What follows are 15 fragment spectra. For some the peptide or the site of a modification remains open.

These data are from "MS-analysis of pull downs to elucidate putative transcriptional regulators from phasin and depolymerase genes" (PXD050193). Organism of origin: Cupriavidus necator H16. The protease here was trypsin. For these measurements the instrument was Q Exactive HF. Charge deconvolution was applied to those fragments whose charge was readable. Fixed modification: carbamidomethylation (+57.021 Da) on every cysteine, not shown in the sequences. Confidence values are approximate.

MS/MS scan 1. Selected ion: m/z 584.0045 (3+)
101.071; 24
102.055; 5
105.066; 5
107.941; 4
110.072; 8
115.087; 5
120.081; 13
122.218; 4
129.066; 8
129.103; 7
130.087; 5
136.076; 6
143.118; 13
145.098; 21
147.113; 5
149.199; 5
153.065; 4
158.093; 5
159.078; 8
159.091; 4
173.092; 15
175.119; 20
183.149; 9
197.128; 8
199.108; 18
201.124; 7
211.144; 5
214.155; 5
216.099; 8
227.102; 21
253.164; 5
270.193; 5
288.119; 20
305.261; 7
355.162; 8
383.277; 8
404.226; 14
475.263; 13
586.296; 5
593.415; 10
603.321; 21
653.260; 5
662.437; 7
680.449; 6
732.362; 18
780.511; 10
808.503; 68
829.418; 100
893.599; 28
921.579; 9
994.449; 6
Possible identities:
- LRIPLSQIPEQAASAR (0.99)
Modifications: none | Molecular formula: C76H132N24O23 | Mass error: +1.1 ppm | Cleavages seen: 11 of 15 | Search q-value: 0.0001 | Stretches of unproven order: L1-R2, P4-L5, A13-A15
Ion assignments: 175.119 is y1, 404.226 is y4, 475.263 is y5, 603.321 is y6, 732.362 is y7, 829.418 is y8, 270.193 is b2, 383.277 is b3, 593.415 is b5, 680.449 is b6, 808.503 is b7, 158.093 is y1-NH3, 586.296 is y6-NH3, 253.164 is b2-NH3, 662.437 is b6-H2O, 780.511 is a7, 159.078 is int. AS, 183.149 is int. IP-CO, 199.108 is int. PE-CO, 201.124 is int. LS, 211.144 is int. IP, 216.099 is int. SQ, 227.102 is int. PE, 355.162 is int. PEQ, 101.071 is immonium Q, 102.055 is immonium E

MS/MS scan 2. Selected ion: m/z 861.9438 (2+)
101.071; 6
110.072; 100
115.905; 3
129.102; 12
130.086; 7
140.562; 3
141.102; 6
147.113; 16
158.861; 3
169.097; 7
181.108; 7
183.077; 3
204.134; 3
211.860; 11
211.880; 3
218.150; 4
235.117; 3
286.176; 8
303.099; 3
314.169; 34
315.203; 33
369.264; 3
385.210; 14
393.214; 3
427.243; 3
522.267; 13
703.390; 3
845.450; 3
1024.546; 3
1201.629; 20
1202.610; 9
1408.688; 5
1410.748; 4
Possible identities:
- [+42.0106]-SALAHPATSPFASQPAK (0.90)
Modifications: acetylation on the N-terminus | Molecular formula: C77H119N21O24 | Mass error: -0.4 ppm | Cleavages seen: 7 of 16 | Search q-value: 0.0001 | Stretches of unproven order: S1-L3, P6-S9, P10-Q14
Ion assignments: 147.113 is y1, 218.150 is y2, 315.203 is y3, 845.450 is y8, 1201.629 is y12, 314.169 is b3, 385.210 is b4, 522.267 is b5, 1408.688 is b14, 129.102 is y1-H2O, 130.086 is y1-NH3, 183.077 is b2-H2O, 286.176 is a3, 141.102 is int. PA-CO, 169.097 is int. PA, 235.117 is int. HP, 101.071 is immonium Q, 110.072 is immonium H

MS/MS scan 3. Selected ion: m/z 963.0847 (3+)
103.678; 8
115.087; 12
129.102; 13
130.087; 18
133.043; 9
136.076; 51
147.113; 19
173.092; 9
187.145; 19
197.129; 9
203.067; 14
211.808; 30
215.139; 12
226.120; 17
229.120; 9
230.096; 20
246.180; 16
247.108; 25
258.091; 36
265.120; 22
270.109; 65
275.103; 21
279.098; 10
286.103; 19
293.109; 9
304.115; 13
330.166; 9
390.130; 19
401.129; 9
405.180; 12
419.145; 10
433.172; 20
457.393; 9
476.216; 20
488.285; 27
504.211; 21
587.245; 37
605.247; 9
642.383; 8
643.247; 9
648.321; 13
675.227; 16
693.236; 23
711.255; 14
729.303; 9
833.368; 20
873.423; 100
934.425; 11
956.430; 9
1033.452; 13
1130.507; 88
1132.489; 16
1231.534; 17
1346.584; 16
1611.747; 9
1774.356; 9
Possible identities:
- EYDSDTIPGDYATLDTPCPQCGGQVK (0.90)
Modifications: only the fixed ones | Molecular formula: C121H183N31O47S2 | Mass error: -0.0 ppm | Cleavages seen: 11 of 25 | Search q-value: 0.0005 | Stretches of unproven order: E1-Y2, D3-T6, I7-L14, P19-Q20, G22-Q24
Ion assignments: 147.113 is y1, 246.180 is y2, 488.285 is y5, 648.321 is y6, 873.423 is y8, 1033.452 is y9, 1130.507 is y10, 1231.534 is y11, 1346.584 is y12, 293.109 is b2, 711.255 is b6, 129.102 is y1-H2O, 130.087 is y1-NH3, 275.103 is b2-H2O, 390.130 is b3-H2O, 693.236 is b6-H2O, 265.120 is a2, 173.092 is int. AT, 187.145 is int. TI-CO, 197.129 is int. TI-H2O, 203.067 is int. DS, 215.139 is int. TI, 226.120 is int. PQ, 229.120 is int. LD, 230.096 is int. PC-CO, 258.091 is int. PC, 270.109 is int. PGD, 279.098 is int. YD, 286.103 is int. SDT-H2O, 304.115 is int. SDT, 330.166 is int. DTI, 433.172 is int. PGDY, 504.211 is int. PGDYA, 133.043 is immonium C(cam), 136.076 is immonium Y

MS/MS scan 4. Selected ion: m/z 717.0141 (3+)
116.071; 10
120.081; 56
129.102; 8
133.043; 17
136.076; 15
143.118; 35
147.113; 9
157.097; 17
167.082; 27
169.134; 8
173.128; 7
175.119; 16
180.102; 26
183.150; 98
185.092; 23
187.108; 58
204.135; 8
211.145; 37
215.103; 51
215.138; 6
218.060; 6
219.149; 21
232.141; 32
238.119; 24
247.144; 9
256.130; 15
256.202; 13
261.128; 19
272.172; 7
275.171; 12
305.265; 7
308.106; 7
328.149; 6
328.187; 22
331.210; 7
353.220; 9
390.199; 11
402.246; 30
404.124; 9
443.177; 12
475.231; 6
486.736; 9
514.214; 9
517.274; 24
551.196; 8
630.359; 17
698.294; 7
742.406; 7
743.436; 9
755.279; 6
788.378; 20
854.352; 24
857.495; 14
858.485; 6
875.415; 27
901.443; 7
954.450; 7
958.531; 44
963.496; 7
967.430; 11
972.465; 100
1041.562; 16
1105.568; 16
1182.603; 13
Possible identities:
- VFCGGEFGIPLPSAPTEDAGK (0.99)
Modifications: only the fixed ones | Molecular formula: C96H145N23O31S | Mass error: +0.3 ppm | Cleavages seen: 10 of 20 | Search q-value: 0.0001 | Stretches of unproven order: V1-F2, C3-G8, P10-L11, A14-E17
Ion assignments: 147.113 is y1, 204.135 is y2, 275.171 is y3, 390.199 is y4, 788.378 is y8, 875.415 is y9, 972.465 is y10, 486.736 is y10 2+, 1182.603 is y12, 247.144 is b2, 854.352 is b8, 967.430 is b9, 129.102 is y1-H2O, 187.108 is y2-NH3, 954.450 is y10-H2O, 219.149 is a2, 238.119 is int. PSA-H2O, 256.130 is int. PSA, 328.149 is int. PTE, 404.124 is int. CGGE, 443.177 is int. PTED, 514.214 is int. PTEDA, 120.081 is immonium F, 133.043 is immonium C(cam)

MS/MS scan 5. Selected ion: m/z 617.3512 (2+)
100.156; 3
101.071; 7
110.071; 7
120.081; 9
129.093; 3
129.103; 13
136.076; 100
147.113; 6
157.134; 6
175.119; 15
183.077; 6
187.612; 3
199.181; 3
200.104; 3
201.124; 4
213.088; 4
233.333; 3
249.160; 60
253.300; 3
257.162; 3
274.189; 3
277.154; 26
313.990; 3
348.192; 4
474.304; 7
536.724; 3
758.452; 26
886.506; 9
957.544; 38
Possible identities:
- YLAQGNISLVR (0.99)
Modifications: none | Molecular formula: C55H92N16O16 | Mass error: +0.1 ppm | Cleavages seen: 6 of 10 | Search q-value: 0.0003 | Stretches of unproven order: Y1-L2, G5-I7, S8-L9
Ion assignments: 175.119 is y1, 274.189 is y2, 474.304 is y4, 758.452 is y7, 886.506 is y8, 957.544 is y9, 277.154 is b2, 348.192 is b3, 257.162 is y2-NH3, 249.160 is a2, 200.104 is int. AQ, 201.124 is int. IS, 101.071 is immonium Q, 136.076 is immonium Y

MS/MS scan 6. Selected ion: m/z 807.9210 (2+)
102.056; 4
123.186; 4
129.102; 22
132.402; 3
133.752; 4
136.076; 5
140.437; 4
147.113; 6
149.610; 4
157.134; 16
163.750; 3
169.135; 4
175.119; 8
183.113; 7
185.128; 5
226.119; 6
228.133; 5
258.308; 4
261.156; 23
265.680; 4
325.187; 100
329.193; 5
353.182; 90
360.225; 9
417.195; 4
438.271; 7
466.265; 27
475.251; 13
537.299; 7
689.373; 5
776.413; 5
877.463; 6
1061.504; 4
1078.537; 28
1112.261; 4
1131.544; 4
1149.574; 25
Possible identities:
- [-17.0265]-QGAILASNTSTLDVNK (0.99)
Modifications: cyclisation to pyroglutamate on the N-terminus | Molecular formula: C68H115N19O26 | Mass error: +0.9 ppm | Cleavages seen: 9 of 15 | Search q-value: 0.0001 | Stretches of unproven order: Q1-I4, S7-N8, S10-L12
Ion assignments: 147.113 is y1, 261.156 is y2, 360.225 is y3, 475.251 is y4, 776.413 is y7, 877.463 is y8, 1078.537 is y10, 1149.574 is y11, 353.182 is b4, 466.265 is b5, 537.299 is b6, 129.102 is y1-H2O, 1061.504 is y10-NH3, 325.187 is a4, 438.271 is a5, 157.134 is int. AI-CO, 185.128 is int. AI, 417.195 is int. STLD

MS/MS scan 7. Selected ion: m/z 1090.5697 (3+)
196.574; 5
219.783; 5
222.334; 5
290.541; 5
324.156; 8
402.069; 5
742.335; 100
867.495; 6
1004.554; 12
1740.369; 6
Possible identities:
- RLQALAVDHPGGM[+15.9949]TGLLNELLAGALPPEQGQS (0.60)
Ion assignments: 742.335 is y7, 867.495 is b8, 1004.554 is b9, 324.156 is int. PPE

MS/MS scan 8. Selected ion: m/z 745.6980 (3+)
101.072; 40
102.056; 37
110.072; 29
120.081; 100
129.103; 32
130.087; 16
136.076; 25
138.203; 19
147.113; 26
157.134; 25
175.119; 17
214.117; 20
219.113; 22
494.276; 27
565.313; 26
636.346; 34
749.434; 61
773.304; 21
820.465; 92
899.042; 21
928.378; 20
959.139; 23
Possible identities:
- FASTHNDTAEQNVALAAYVGR (0.90)
Modifications: none | Molecular formula: C96H147N29O33 | Mass error: +0.3 ppm | Cleavages seen: 7 of 20 | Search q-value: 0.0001 | Stretches of unproven order: F1-A2, S3-V13, Y18-G20
Ion assignments: 175.119 is y1, 494.276 is y4, 565.313 is y5, 636.346 is y6, 749.434 is y7, 820.465 is y8, 219.113 is b2, 928.378 is b9-NH3, 214.117 is int. NV, 101.072 is immonium Q, 102.056 is immonium E, 110.072 is immonium H, 120.081 is immonium F, 136.076 is immonium Y

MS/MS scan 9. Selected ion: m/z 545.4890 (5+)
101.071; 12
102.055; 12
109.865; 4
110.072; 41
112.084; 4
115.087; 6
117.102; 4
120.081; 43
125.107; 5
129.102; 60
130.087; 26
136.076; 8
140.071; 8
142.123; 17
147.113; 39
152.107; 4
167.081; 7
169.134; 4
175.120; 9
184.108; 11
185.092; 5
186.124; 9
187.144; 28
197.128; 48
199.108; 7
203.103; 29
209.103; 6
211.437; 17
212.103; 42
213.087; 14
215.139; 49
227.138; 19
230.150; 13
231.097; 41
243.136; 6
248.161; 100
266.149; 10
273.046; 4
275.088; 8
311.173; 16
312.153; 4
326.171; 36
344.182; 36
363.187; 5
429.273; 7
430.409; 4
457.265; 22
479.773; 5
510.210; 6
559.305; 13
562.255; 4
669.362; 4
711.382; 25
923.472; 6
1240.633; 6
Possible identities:
- ITELPNVQGFHGIFPDKRDPVDTK (0.90)
Modifications: none | Molecular formula: C123H191N33O37 | Mass error: +0.3 ppm | Cleavages seen: 8 of 23 | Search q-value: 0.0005 | Stretches of unproven order: I1-T2, P5-D16, K17-D19, P20-V21
Ion assignments: 147.113 is y1, 248.161 is y2, 363.187 is y3, 559.305 is y5, 479.773 is y8 2+, 215.139 is b2, 344.182 is b3, 457.265 is b4, 129.102 is y1-H2O, 130.087 is y1-NH3, 230.150 is y2-H2O, 197.128 is b2-H2O, 326.171 is b3-H2O, 187.144 is a2, 429.273 is a4, 184.108 is int. PN-CO, 185.092 is int. PD-CO, 203.103 is int. TE-CO, 212.103 is int. PN, 213.087 is int. PD, 231.097 is int. TE, 243.136 is int. EL, 311.173 is int. PNV, 312.153 is int. DPV, 101.071 is immonium Q, 102.055 is immonium E, 110.072 is immonium H, 120.081 is immonium F

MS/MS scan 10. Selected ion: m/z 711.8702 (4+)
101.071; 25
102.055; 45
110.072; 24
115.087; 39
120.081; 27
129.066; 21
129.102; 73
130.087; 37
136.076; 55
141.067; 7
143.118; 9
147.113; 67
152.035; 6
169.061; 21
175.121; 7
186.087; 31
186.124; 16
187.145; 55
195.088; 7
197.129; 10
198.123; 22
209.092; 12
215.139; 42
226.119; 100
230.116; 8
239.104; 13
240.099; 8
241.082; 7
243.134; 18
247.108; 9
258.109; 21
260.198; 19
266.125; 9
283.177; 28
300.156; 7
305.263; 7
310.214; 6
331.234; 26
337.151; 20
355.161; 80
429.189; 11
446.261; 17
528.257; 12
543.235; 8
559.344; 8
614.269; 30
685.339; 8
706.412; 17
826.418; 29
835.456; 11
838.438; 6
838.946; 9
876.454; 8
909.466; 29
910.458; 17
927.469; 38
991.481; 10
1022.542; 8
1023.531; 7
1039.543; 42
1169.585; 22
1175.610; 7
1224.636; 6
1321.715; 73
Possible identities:
- GQYGHAVITLEPQEPGKGFEFIDAIK (0.99)
Modifications: none | Molecular formula: C131H198N32O39 | Mass error: +0.8 ppm | Cleavages seen: 15 of 25 | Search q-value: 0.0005 | Stretches of unproven order: G1-Q2, Y3-H5, V7-I8, L10-E11, P12-E14, P15-K17, G18-F19
Ion assignments: 147.113 is y1, 260.198 is y2, 331.234 is y3, 446.261 is y4, 559.344 is y5, 706.412 is y6, 835.456 is y7, 1039.543 is y9, 1321.715 is y12, 838.438 is y15 2+, 186.087 is b2, 543.235 is b5, 614.269 is b6, 826.418 is b8, 927.469 is b9, 1169.585 is b11, 129.102 is y1-H2O, 130.087 is y1-NH3, 169.061 is b2-NH3, 909.466 is b9-H2O, 1022.542 is b10-H2O, 1023.531 is b10-NH3, 186.124 is int. GK, 187.145 is int. IT-CO, 195.088 is int. GH, 197.129 is int. IT-H2O, 198.123 is int. PQ-CO, 215.139 is int. IT, 226.119 is int. PQ, 240.099 is int. QE-H2O, 243.134 is int. LE, 258.109 is int. QE, 266.125 is int. GHA, 283.177 is int. PGK, 300.156 is int. IDA, 337.151 is int. EPQ-H2O, 355.161 is int. EPQ, 429.189 is int. YGHA, 101.071 is immonium Q, 102.055 is immonium E, 110.072 is immonium H, 120.081 is immonium F, 136.076 is immonium Y, 838.946 is y15 2+ 13C

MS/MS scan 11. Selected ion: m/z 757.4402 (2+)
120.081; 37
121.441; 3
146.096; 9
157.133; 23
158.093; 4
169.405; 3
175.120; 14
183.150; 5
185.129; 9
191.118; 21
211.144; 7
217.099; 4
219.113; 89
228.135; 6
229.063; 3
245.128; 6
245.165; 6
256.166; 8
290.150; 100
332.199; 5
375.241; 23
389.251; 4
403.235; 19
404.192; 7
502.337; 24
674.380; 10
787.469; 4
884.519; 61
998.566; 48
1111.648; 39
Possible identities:
- FAAIINPIGDLLTR (0.99)
Modifications: none | Molecular formula: C70H116N18O19 | Mass error: -0.4 ppm | Cleavages seen: 10 of 13 | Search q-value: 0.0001 | Stretches of unproven order: F1-A2, G9-D10, L12-T13
Ion assignments: 175.120 is y1, 389.251 is y3, 502.337 is y4, 674.380 is y6, 787.469 is y7, 884.519 is y8, 998.566 is y9, 1111.648 is y10, 219.113 is b2, 290.150 is b3, 403.235 is b4, 158.093 is y1-NH3, 191.118 is a2, 375.241 is a4, 157.133 is int. AI-CO, 183.150 is int. PI-CO, 185.129 is int. AI, 211.144 is int. PI, 228.135 is int. IN, 256.166 is int. AAI, 120.081 is immonium F

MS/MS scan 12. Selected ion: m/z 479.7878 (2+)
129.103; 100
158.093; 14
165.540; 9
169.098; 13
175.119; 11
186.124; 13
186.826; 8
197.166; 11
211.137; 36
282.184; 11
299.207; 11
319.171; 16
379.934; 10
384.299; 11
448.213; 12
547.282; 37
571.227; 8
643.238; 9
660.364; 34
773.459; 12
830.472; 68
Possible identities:
- KGLIVESGR (0.99)
Modifications: none | Molecular formula: C41H75N13O13 | Mass error: +0.3 ppm | Cleavages seen: 7 of 8 | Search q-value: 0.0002 | Stretches of unproven order: S7-G8
Ion assignments: 175.119 is y1, 319.171 is y3, 448.213 is y4, 547.282 is y5, 660.364 is y6, 773.459 is y7, 830.472 is y8, 186.124 is b2, 299.207 is b3, 158.093 is y1-NH3, 169.098 is b2-NH3, 282.184 is b3-NH3

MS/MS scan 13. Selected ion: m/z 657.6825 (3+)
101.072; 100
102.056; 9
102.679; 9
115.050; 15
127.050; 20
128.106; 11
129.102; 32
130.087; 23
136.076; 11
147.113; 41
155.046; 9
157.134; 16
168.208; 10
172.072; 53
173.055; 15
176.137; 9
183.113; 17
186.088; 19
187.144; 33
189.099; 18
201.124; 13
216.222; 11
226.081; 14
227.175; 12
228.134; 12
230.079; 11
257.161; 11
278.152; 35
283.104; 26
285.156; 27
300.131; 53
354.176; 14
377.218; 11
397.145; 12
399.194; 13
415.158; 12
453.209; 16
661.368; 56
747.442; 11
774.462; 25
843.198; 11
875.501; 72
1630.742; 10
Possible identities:
- GNQVALGGDGQVTLGNIVMK (0.90)
Modifications: none | Molecular formula: C83H143N25O28S | Mass error: +0.1 ppm | Cleavages seen: 9 of 19 | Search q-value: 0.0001 | Stretches of unproven order: G1-N2, A5-V12, G15-I17
Ion assignments: 147.113 is y1, 278.152 is y2, 377.218 is y3, 661.368 is y6, 774.462 is y7, 875.501 is y8, 172.072 is b2, 300.131 is b3, 399.194 is b4, 129.102 is y1-H2O, 130.087 is y1-NH3, 155.046 is b2-NH3, 283.104 is b3-NH3, 453.209 is b5-NH3, 115.050 is int. GG, 173.055 is int. GD, 183.113 is int. VT-H2O, 186.088 is int. GQ, 201.124 is int. VT, 228.134 is int. QV, 230.079 is int. GGD, 285.156 is int. GQV, 101.072 is immonium Q

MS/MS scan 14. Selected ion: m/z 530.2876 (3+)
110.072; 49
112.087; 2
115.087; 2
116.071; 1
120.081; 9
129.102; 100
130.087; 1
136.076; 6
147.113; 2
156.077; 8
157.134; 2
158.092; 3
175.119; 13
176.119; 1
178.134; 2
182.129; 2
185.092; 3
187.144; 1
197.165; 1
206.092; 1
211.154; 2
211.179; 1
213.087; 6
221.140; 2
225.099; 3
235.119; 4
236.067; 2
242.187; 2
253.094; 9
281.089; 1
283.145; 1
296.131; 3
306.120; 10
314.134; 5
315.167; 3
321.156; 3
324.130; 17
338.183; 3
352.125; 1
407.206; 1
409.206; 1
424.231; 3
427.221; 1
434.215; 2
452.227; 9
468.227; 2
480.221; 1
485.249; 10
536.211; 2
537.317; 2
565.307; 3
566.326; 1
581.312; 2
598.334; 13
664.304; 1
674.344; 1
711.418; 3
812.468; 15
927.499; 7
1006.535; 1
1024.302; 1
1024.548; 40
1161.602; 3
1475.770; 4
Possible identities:
- IKADHPDTLLFYR (0.99)
Modifications: none | Molecular formula: C74H113N19O20 | Mass error: +0.0 ppm | Cleavages seen: 11 of 12 | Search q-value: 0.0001 | Stretches of unproven order: A3-D4
Ion assignments: 175.119 is y1, 338.183 is y2, 485.249 is y3, 598.334 is y4, 711.418 is y5, 812.468 is y6, 927.499 is y7, 1024.548 is y8, 1161.602 is y9, 581.312 is y9 2+, 674.344 is y11 2+, 1475.770 is y12, 242.187 is b2, 565.307 is b5, 158.092 is y1-NH3, 321.156 is y2-NH3, 468.227 is y3-NH3, 1006.535 is y8-H2O, 537.317 is a5, 185.092 is int. PD-CO, 213.087 is int. PD, 225.099 is int. DH-CO, 235.119 is int. HP, 253.094 is int. DH, 314.134 is int. PDT, 315.167 is int. KAD, 324.130 is int. ADH, 427.221 is int. PDTL, 452.227 is int. KADH, 110.072 is immonium H, 112.087 is immonium R-NH3, 120.081 is immonium F, 136.076 is immonium Y

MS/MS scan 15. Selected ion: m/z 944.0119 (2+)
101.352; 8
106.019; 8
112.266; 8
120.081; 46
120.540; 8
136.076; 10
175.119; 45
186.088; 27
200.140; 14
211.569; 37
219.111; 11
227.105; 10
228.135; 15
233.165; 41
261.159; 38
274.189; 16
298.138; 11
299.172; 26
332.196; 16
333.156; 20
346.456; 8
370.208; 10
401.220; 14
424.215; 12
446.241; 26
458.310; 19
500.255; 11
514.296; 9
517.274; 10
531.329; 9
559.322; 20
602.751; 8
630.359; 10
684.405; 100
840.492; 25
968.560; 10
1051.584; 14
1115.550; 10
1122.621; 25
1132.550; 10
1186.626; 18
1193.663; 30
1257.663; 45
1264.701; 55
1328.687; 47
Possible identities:
- LFANIAAAM[+15.9949]QGVPEAIVR (0.99)
Modifications: oxidation on M9 | Molecular formula: C84H139N23O24S | Mass error: +0.4 ppm | Cleavages seen: 12 of 17 | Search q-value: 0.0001 | Stretches of unproven order: L1-F2, A8-M9, G11-V12, P13-E14, A15-I16
Ion assignments: 175.119 is y1, 274.189 is y2, 458.310 is y4, 684.405 is y6, 840.492 is y8, 968.560 is y9, 1186.626 is y11, 1257.663 is y12, 1328.687 is y13, 261.159 is b2, 332.196 is b3, 446.241 is b4, 559.322 is b5, 630.359 is b6, 1051.584 is y10-CH4SO, 1122.621 is y11-CH4SO, 1193.663 is y12-CH4SO, 1264.701 is y13-CH4SO, 233.165 is a2, 531.329 is a5, 186.088 is int. AN, 200.140 is int. NI-CO, 219.111 is int. FA, 227.105 is int. PE, 228.135 is int. NI, 298.138 is int. PEA, 299.172 is int. ANI, 333.156 is int. FAN, 370.208 is int. ANIA, 120.081 is immonium F